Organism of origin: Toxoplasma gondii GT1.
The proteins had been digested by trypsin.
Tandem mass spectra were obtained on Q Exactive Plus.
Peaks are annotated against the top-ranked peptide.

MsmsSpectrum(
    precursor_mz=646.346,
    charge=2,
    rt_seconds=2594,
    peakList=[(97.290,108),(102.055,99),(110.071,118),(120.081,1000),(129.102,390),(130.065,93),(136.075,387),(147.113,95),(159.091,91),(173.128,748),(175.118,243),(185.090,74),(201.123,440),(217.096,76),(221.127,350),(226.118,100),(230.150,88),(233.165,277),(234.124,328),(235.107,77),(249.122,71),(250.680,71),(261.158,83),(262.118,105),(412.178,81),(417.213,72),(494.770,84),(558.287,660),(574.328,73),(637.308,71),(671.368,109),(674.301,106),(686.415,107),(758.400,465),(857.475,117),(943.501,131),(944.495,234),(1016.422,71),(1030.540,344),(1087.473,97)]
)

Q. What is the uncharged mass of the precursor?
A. 1290.677 Da, i.e. (m/z − 1.00728) × 2.

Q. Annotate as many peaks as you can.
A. imm F (120.08), a2 (173.13), y5 (558.29), y7 (758.40), b2 (201.12), y1-H2O (129.10), internal IF-CO (233.17), y9 (944.50), y8 (857.48), y6 (671.37), internal PQ (226.12), imm E (102.06), y1 (147.11), internal IF (261.16), internal FS (235.11), internal FS-H2O (217.10), b4-H2O (417.21)

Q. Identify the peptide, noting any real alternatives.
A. SIFSVSLPQGEK (0.99)

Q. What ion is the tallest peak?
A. At m/z 120.081 the ion is imm F, which denotes the immonium ion of phenylalanine.

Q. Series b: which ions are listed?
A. b2.